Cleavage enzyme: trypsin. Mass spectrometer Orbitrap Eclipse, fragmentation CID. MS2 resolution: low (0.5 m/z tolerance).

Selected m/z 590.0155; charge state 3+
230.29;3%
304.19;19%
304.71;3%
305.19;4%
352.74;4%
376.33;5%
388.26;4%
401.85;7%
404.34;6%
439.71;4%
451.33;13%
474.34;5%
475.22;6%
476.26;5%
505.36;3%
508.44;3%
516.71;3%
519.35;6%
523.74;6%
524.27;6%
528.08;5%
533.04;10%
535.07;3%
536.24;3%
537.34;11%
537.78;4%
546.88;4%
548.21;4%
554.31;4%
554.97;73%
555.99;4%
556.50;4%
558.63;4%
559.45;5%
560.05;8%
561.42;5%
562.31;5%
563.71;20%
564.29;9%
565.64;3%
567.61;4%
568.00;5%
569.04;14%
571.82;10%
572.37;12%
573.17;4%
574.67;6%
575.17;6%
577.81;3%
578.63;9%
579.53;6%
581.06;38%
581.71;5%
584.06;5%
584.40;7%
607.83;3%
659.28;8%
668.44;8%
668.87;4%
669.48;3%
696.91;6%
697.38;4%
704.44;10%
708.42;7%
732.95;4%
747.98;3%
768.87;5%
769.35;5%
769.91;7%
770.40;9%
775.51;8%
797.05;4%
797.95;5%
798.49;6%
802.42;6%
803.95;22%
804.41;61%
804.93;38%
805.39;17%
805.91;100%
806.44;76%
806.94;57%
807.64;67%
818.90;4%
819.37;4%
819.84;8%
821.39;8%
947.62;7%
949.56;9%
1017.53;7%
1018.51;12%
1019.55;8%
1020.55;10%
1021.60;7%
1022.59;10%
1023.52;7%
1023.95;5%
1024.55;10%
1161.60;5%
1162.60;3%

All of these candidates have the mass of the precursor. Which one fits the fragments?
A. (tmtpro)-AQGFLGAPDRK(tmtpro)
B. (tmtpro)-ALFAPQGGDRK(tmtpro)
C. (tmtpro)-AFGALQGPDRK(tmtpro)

Candidate A. Compare the matched b and y ions: 14 for A, 8 for B and 11 for C.

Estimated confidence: 0.95
Annotation: y1 (451.33) | y2(2+) (304.19) | y6 (947.62) | b1 (376.33) | b3 (561.42) | b4 (708.42) | b5 (821.39) | b7 (949.56) | b9 (1161.60) | b9(2+) (581.06) | y3-H2O (704.44) | b9-H2O(2+) (572.37) | b9 13C (1162.60)